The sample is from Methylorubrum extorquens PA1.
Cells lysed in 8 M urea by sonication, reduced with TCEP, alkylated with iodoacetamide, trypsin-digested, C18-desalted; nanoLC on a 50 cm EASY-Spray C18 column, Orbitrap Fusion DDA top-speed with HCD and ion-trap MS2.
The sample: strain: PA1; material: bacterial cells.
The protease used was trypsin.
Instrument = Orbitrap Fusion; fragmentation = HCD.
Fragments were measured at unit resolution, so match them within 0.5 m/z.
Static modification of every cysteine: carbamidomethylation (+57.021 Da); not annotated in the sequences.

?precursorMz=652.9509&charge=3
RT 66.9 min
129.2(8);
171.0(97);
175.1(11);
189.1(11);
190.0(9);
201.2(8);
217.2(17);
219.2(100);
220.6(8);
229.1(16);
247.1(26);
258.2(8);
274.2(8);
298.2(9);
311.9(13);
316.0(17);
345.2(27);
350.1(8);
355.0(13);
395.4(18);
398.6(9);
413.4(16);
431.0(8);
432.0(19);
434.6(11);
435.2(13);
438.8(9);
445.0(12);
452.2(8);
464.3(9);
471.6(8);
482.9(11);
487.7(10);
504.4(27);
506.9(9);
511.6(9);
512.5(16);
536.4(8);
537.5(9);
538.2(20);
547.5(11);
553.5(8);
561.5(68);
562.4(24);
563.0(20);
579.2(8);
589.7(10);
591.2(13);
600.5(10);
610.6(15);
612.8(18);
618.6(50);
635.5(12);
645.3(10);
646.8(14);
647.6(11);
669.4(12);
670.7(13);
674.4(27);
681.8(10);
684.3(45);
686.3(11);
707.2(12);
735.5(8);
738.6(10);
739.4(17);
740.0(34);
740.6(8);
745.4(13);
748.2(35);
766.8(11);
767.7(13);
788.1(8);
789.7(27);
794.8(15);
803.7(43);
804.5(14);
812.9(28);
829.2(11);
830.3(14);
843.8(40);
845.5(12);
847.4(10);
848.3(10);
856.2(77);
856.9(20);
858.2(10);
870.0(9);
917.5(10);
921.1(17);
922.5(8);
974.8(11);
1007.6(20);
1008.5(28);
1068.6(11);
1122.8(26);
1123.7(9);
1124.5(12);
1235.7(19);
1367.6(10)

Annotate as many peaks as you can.
175.1 = y1; 561.5 = y4; 674.4 = y5; 789.7 = y6; 1007.6 = y8; 504.4 = y8++; 1122.8 = y9; 1235.7 = y10; 618.6 = y10++; 684.3 = y11++; 748.2 = y12++; 856.2 = y14++; 247.1 = b2; 591.2 = b5; 803.7 = y13-H2O++; 219.2 = a2; 562.4 = y4 iso1; 1123.7 = y9 iso1

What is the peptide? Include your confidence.
DMSEQMLDSMDIEKER
P(correct): 99%

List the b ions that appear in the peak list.
b2 and b5.

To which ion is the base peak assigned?
At m/z 219.2 the ion is a2, which denotes the first 2 residues (DM), charge 1+, minus CO.

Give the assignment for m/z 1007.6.
m/z 1007.6 is assigned as y8, that is, the last 8 residues (SMDIEKER), charge 1+.